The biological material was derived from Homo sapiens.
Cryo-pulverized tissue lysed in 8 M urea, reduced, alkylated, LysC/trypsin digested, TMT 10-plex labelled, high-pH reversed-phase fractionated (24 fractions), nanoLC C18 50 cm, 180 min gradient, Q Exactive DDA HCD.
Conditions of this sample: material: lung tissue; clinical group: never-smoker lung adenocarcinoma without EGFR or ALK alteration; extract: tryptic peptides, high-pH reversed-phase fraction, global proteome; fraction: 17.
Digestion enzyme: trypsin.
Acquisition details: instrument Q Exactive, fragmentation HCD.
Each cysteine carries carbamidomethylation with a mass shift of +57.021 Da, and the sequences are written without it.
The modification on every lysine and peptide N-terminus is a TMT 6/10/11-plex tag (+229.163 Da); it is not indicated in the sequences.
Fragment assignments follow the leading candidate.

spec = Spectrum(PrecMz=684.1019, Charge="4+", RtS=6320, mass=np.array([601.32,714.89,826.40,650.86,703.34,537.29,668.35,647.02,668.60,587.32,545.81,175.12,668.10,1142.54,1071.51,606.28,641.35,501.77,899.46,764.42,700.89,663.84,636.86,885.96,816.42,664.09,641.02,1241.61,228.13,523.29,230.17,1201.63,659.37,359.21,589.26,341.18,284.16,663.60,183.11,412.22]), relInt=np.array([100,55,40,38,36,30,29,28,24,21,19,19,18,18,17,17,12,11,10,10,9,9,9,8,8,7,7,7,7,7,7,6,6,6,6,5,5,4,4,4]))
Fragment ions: 175.12 is y1, 606.28 is y5, 703.34 is y6, 816.42 is y7, 359.21 is b1, 501.77 is b7^2, 537.29 is b8^2, 1201.63 is b9, 601.32 is b9^2, 650.86 is b10^2, 714.89 is b11^2, 764.42 is b12^2, 885.96 is b15^2, 589.26 is y5-NH3, 899.46 is y8-CH4SO, 1071.51 is y10-CH4SO, 1142.54 is y11-CH4SO, 1241.61 is y12-CH4SO, 668.10 is precursor-CH4SO^4, 228.13 is int(QV), 412.22 is int(LPNS), 230.17 is whole tag, 668.35 is precursor-CH4SO^4 isotope, 668.60 is precursor-CH4SO^4 2nd isotope
Top candidate: EIRESTGAQVQVAGDM(+15.99)LPNSTER
Confidence: highly likely
Molecular formula: C109[13C]4H190N33[15N]O42S; Calculated mass: 2732.3602 Da; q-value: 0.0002